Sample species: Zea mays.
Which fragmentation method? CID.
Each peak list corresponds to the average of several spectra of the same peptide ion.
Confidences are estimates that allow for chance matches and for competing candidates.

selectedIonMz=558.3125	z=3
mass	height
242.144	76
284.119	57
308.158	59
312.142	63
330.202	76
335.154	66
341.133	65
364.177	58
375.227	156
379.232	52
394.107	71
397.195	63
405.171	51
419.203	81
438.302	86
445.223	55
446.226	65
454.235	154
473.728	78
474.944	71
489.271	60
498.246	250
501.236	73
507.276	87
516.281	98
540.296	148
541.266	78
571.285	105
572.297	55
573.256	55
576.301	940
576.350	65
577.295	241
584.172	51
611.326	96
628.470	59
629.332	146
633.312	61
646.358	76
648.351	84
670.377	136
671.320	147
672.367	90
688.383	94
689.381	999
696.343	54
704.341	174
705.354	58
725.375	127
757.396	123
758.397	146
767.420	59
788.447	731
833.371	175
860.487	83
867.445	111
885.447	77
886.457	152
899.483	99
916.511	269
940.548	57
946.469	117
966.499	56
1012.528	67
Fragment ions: 242.14 internal LQ | 375.23 y3 | 445.22 b4 | 489.27 y4 | 498.25 b5-H2O | 576.30 y5 | 577.30 y5 M+1 | 611.33 b6-H2O | 629.33 b6 | 672.37 y6-NH3 | 689.38 y6 | 757.40 b7 | 788.45 y7 | 867.45 b8-H2O | 885.45 b8 | 899.48 y8-NH3 | 916.51 y8 | 966.50 b9-H2O
Top hit: TLTEALQQVLSNSLR
Posterior probability: 99%
PTMs: none
Intensity explained: 54%
Bond coverage: 8 of 14